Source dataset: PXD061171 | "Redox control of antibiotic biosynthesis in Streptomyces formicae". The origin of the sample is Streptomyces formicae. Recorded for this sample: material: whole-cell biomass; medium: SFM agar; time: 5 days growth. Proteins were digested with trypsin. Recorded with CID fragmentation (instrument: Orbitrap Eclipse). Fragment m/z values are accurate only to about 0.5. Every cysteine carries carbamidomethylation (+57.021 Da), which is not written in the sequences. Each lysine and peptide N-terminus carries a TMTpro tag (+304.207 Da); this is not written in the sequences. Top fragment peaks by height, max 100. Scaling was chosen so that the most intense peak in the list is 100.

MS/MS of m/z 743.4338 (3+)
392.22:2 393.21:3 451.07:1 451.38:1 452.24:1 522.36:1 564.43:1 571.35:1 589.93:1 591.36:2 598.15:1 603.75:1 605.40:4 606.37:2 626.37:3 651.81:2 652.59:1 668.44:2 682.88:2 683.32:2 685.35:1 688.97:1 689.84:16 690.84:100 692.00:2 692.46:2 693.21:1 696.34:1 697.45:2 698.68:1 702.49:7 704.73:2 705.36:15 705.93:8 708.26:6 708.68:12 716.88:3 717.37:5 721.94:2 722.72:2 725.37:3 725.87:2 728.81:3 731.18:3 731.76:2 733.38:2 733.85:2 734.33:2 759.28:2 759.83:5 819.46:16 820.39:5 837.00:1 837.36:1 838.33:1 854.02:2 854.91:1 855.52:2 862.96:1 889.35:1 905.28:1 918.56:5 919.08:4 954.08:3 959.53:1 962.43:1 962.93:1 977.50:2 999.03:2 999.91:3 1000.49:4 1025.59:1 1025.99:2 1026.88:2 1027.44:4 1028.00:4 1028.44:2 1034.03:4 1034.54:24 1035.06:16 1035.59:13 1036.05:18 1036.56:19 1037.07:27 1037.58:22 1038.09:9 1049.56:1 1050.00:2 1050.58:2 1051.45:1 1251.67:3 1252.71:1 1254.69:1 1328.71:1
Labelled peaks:
* 393.21 = y3
* 591.36 = b3
* 626.37 = y8^2
* 692.46 = b4
* 705.36 = b8^2 or y6-17
* 733.38 = y10^2
* 819.46 = y7 or y12^2
* 854.02 = b11^2
* 918.56 = b12^2
* 954.08 = b13^2
* 977.50 = b7
* 1251.67 = y8
* 1252.71 = y8 isotope
Putative IDs:
  SQATATIKPSLEAFR - very likely, 90%
Elemental formula: C87[13C]14H168N22[15N]4O29
Mass error: -1.2 ppm
Bond coverage: 7 of 14
Source protein: Threonine synthase (KY5_3672c, A0A291QA70)
Protein positions: 411-425
Protein's organism: Streptomyces formicae
Neutral mass: 2227.280 Da
Order taken from the database: S1-A3, T6-I7, K8-L11, F14-R15